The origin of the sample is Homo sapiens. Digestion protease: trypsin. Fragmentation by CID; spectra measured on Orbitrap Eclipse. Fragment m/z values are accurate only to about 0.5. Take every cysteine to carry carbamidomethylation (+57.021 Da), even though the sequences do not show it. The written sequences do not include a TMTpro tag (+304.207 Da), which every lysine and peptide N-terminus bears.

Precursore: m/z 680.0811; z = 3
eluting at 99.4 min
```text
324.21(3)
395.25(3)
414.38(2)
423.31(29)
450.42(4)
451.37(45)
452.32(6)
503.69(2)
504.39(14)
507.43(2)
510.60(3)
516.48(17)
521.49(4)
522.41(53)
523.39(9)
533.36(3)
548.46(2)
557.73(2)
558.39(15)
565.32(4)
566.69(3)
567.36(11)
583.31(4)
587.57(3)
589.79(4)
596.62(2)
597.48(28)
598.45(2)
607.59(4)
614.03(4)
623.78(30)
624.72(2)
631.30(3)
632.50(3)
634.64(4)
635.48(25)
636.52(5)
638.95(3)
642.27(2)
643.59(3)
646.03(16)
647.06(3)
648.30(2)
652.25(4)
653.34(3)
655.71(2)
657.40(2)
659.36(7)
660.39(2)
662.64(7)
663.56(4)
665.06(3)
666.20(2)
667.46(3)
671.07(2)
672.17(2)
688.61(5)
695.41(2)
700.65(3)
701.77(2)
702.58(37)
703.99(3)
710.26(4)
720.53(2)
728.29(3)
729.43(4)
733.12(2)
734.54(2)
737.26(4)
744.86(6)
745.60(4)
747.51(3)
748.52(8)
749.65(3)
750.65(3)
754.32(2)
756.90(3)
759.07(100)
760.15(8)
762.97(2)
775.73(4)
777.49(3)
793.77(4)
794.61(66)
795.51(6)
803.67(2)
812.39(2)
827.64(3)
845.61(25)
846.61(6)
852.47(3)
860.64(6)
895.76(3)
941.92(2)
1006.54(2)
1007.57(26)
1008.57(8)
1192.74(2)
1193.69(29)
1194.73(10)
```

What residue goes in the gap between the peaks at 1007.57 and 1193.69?
The observed gap, 186.12, agrees with the residue mass of tryptophan (W), 186.08.

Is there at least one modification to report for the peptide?
Yes, specifically oxidation on M6.

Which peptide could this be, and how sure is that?
ILTDIM(ox)WPIIAK
Posterior probability: 99%

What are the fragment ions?
y5 2+ (423.31), y1 (451.37), y1 isotope (452.32), y2-H2O or b6 2+ (504.39), y6 2+ (516.48), y2 (522.41), y2 isotope (523.39), b7 2+ (597.48), b3 (632.50), y3 (635.48), y3 isotope (636.52), b8 2+ (646.03), b9 2+ (702.58), y9 2+ (703.99), b4-H2O (729.43), b4 (747.51), y4 (748.52), y4 isotope (749.65), b10 2+ (759.07), b11 2+ (794.61), y5-H2O (827.64), y5 (845.61), y5 isotope (846.61), b5 (860.64), b6 (1007.57), b6 isotope (1008.57), b7 (1193.69), b7 isotope (1194.73)

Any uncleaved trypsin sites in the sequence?
Missed sites: 0.